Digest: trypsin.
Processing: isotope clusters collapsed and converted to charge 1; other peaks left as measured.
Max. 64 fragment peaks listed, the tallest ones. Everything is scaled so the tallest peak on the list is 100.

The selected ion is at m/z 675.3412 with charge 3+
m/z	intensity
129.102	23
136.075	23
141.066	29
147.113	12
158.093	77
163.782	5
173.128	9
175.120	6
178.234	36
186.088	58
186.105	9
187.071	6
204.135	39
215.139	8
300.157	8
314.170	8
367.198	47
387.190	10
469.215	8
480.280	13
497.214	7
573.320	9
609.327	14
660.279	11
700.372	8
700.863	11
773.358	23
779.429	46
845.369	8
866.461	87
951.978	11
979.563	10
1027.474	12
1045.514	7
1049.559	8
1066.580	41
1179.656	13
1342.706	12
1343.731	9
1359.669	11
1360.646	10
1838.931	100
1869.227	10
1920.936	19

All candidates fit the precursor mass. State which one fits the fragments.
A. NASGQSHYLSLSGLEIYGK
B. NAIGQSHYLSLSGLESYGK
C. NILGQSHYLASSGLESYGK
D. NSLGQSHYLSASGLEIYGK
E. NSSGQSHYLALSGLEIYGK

NASGQSHYLSLSGLEIYGK, choice A. Counting the matched b and y ions gives 14 for A, 5 for B, 3 for C, 7 for D and 8 for E.

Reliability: 99%
Assignments: y1-H2O at 129.102, Y immonium at 136.075, y1 at 147.113, a2 at 158.093, b2 at 186.088, y2 at 204.135, GLE internal at 300.157, y3 at 367.198, SGLE internal at 387.190, y4 at 480.280, y5 at 609.327, y7 at 779.429, b8 at 845.369, y8 at 866.461, y9 at 979.563, b10-H2O at 1027.474, y10-NH3 at 1049.559, y10 at 1066.580, y11 at 1179.656, y12 at 1342.706, y17 at 1838.931